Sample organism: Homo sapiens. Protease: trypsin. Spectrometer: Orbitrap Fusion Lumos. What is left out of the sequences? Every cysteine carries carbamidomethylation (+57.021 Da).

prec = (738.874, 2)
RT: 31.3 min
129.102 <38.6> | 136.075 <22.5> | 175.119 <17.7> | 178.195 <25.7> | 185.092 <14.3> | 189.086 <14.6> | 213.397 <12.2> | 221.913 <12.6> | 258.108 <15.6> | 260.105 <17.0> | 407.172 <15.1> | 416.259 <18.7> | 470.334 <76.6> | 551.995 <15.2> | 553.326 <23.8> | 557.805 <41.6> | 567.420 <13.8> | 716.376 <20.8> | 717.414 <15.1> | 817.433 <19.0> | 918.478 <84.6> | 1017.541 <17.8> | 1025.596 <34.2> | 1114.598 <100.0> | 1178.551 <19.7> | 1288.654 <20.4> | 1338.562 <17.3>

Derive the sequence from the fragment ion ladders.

The precursor is at m/z 738.874, its charge is 2+, and its neutral mass is 1475.733 Da.

y series, C-terminal residue first, counted from water plus a proton (19.018):
y1 175.119: +156.101 = R
y3 416.259: +241.140 = possibly L/I + Q (order not shown)
y4 553.326: +137.067 = H
y5 716.376: +163.050 = Y
y6 817.433: +101.057 = T
y7 918.478: +101.045 = T
y8 1017.541: +99.063 = V
y9 1114.598: +97.057 = P
y11 1288.654: +174.056 = a gap consistent with S + S
How far from the last y ion to MH+? 188.09 = possibly S + T (order not shown)

That gives [188.09][174.056]PVTTYH[241.140]R; these steps do not settle the rest.

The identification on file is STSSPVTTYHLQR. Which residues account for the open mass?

ST weighs 188.080, for the gap of 188.09.
SS weighs 174.064, for the gap of 174.056.
LQ weighs 241.143, for the gap of 241.140.
Its calculated mass is 1475.737 Da, and the precursor gives 1475.733.

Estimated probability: 0.99
Peak annotations: y9 1114.598, y7 918.478, y9^2 557.805, y4 553.326, Y immonium 136.075, y5 716.376, y11 1288.654, y6 817.433, y3 416.259, y8 1017.541, y1 175.119, b3-H2O 258.108, b2 189.086, int SP 185.092